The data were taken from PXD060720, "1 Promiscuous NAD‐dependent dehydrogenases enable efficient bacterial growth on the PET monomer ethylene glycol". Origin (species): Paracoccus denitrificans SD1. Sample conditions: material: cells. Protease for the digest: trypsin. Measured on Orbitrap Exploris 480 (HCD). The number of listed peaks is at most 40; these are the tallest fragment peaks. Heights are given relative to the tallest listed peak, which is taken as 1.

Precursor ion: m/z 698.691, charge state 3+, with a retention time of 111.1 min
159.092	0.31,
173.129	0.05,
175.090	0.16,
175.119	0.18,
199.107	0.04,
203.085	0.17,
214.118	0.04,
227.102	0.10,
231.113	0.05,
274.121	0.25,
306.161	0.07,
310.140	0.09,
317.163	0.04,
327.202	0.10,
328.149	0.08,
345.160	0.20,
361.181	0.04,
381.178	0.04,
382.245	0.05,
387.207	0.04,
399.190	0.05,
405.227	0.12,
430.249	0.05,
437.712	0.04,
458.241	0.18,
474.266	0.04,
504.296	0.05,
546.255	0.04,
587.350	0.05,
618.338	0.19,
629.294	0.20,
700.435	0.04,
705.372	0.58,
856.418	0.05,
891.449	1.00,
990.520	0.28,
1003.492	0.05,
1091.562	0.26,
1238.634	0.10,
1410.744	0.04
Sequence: MAAALPETAFTVWSNVVMR
Assignment confidence: 0.99
Explained intensity: 89% | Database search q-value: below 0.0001 | From protein: Alcohol dehydrogenase, zinc-binding domain protein (Pden_2269, A1B4B7) | Location: 116-134 | Order not shown by the fragments: M1-A2, P6-A9
Fragment matches: 175.119 is y1 +R; 306.161 is y2 +M; 405.227 is y3 +V; 504.296 is y4 +V; 618.338 is y5 +N; 705.372 is y6 +S; 891.449 is y7 +W; 990.520 is y8 +V; 1091.562 is y9 +T; 1238.634 is y10 +F; 203.085 is b2 +MA; 274.121 is b3 +A; 345.160 is b4 +A; 458.241 is b5 +L; 856.418 is b9; 1003.492 is b10 +F; 437.712 is y7-NH3^2+; 175.090 is a2; 317.163 is a4; 430.249 is a5; 199.107 is internal PE-CO; 214.118 is internal NV; 227.102 is internal PE; 310.140 is internal PET-H2O; 327.202 is internal AAAL; 328.149 is internal PET; 399.190 is internal PETA; 546.255 is internal PETAF; 159.092 is imm(W)